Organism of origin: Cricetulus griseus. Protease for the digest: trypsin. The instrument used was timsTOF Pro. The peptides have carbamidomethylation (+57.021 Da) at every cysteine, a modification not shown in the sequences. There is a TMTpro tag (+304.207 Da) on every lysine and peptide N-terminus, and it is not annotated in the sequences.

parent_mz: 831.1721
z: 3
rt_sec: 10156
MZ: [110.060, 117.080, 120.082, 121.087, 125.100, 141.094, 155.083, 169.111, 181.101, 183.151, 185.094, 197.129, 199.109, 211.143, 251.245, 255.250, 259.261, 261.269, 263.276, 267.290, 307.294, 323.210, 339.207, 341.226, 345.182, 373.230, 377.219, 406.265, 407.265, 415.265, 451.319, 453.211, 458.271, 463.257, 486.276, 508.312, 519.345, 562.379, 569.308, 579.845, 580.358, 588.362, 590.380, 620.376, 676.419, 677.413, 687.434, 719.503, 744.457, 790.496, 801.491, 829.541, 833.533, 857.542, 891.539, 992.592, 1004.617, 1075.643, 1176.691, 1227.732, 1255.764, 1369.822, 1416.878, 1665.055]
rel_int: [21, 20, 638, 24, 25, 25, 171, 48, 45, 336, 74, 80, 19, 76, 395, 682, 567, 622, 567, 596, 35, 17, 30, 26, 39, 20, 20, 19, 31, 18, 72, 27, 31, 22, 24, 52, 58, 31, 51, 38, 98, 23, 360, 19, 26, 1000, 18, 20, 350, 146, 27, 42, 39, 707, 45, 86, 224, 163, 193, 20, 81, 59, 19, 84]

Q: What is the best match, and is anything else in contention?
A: TIAPGLFATPLLTTLPEK - 99%

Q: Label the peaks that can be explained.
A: 120.082 (immonium F), 121.087 (immonium F+i), 199.109 (internal TP), 211.143 (internal PL), 339.207 (y3²⁺), 406.265 (b1), 451.319 (y1), 519.345 (b2), 562.379 (a3), 580.358 (y2), 590.380 (b3), 677.413 (y3), 687.434 (b4), 744.457 (b5), 790.496 (y4), 829.541 (a6), 857.542 (b6), 891.539 (y5), 992.592 (y6), 1004.617 (b7), 1075.643 (b8), 1176.691 (b9), 1416.878 (y10)

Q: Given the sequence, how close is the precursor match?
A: The m/z should be 831.1726 in theory, so the error is -0.6 ppm.

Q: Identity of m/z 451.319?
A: The peak at m/z 451.319 belongs to y1, i.e. the last residue (K), charge 1+.